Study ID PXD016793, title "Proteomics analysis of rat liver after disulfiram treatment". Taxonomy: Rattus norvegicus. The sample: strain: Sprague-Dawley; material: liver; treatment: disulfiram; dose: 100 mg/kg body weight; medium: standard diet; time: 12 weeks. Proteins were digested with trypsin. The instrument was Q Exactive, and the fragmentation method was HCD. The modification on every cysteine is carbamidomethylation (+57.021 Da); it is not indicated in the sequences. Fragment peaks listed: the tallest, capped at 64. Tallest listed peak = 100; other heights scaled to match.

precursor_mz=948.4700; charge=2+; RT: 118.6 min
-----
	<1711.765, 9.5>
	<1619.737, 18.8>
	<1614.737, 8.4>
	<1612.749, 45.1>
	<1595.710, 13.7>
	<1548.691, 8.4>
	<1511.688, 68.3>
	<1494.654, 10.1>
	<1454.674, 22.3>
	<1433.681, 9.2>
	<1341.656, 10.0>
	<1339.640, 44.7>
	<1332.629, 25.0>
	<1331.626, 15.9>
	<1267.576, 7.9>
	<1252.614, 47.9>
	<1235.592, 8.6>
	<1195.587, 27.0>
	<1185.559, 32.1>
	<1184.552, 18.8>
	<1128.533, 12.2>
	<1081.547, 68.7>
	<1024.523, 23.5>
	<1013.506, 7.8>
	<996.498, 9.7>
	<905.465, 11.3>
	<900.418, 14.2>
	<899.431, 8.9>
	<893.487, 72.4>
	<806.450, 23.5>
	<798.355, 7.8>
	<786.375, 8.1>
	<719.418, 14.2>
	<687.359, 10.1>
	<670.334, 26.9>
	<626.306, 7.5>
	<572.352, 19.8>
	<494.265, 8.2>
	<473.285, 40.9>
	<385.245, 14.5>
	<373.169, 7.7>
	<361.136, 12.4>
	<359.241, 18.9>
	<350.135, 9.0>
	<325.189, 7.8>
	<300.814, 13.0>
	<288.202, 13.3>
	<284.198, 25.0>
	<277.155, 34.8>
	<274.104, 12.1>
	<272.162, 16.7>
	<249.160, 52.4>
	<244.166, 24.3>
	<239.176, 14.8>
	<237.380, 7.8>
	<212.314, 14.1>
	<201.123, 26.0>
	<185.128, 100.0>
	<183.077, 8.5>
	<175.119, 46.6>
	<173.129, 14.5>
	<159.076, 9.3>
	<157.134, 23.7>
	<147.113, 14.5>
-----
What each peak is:
m/z 175.119: y1 +R
m/z 288.202: y2 +L
m/z 359.241: y3 +A
m/z 473.285: y4 +N
m/z 572.352: y5 +V
m/z 719.418: y6 +F
m/z 806.450: y7 +S
m/z 893.487: y8 +S
m/z 1024.523: y9 +M
m/z 1081.547: y10 +G
m/z 1195.587: y11 +N
m/z 1252.614: y12 +G
m/z 1339.640: y13 +S
m/z 670.334: y13^2
m/z 1454.674: y14 +D
m/z 1511.688: y15 +G
m/z 1612.749: y16 +T
m/z 185.128: b2 +IA
m/z 284.198: b3 +V
m/z 385.245: b4 +T
m/z 1235.592: y12-NH3
m/z 1494.654: y15-NH3
m/z 1595.710: y16-NH3
m/z 626.306: b7-H2O
m/z 798.355: b9-NH3
m/z 157.134: a2
m/z 159.076: TG internal
m/z 173.129: VT-CO internal
m/z 201.123: VT internal
m/z 272.162: AVT internal
m/z 274.104: TGD internal
m/z 361.136: TGDS internal
Candidate peptides:
#1 IAVTGDSGNGMSSFVNALR, firm
Calculated monoisotopic mass: 1894.9207 Da
Precursor mass error: +2.5 ppm
Intensity explained: 67%
Cleavages seen: 17 of 18
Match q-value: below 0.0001
Neutral mass: 1894.925 Da
Stretches of unproven order: I1-A2
Probably co-isolated: IYADTFGDINYQEFAK, 2+, precursor 947.94. Ions: y1 147.113, b2 277.155, y4 494.265, y7 899.431, y10 1184.552, y11 1331.626